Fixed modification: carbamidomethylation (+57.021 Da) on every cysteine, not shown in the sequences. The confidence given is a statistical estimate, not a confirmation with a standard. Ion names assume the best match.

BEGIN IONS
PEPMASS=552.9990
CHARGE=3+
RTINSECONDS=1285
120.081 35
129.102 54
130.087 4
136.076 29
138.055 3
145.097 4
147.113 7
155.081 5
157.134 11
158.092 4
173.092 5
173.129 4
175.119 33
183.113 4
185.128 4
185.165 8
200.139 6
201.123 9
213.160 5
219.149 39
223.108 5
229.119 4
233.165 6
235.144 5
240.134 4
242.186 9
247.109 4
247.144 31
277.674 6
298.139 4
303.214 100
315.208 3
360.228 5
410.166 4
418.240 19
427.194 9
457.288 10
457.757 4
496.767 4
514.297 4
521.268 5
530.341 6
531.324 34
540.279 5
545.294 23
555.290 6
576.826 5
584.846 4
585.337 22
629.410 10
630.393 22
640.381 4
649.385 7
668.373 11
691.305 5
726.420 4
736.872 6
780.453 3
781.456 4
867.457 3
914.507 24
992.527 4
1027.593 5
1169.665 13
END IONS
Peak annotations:
175.119: y1 +R
303.214: y2 +K
418.240: y3 +N(deam)
531.324: y4 +I
630.393: y5 +V
1169.665: y11
585.337: y11 2+
649.385: y12 2+ +K
247.144: b2 +VF
360.228: b3 +I
914.507: b9
457.757: b9 2+
1027.593: b10 +I
514.297: b10 2+
158.092: y1-NH3
576.826: y11-NH3 2+
640.381: y12-H2O 2+
726.420: b7-NH3
219.149: a2
155.081: int(PG)
185.165: int(IV-CO)
201.123: int(IN(deam)-CO)
213.160: int(IV)
229.119: int(IN(deam))
242.186: int(IK)
427.194: int(PGTGN)
540.279: int(PGTGNI)
120.081: imm(F)
Plausible peptides:
#1 VFIKPGTGNIVIN(deam)KR: near certain
Mods: deamidation on N13 | Molecular formula: C76H129N21O20 | Calculated mass: 1655.9723 Da | Share of listed intensity explained: 63% | Protein: Small ribosomal subunit protein uS9 (rpsI, B6ELJ4) | Residues: 19-33 | Organism: Aliivibrio salmonicida | Neutral mass: 1655.975 Da | Order not shown by the fragments: V1-F2, P5-N9

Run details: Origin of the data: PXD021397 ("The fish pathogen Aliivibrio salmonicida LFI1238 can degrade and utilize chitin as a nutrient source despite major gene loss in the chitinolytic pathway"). The sample analysed here came from Aliivibrio salmonicida LFI1238. Conditions of this sample: strain: LFI1238; medium: minimal medium with 1% beta-chitin as sole carbon source; time: mid-exponential phase. The protease used was trypsin. Peptides were fragmented with HCD and the spectra were recorded on Q Exactive.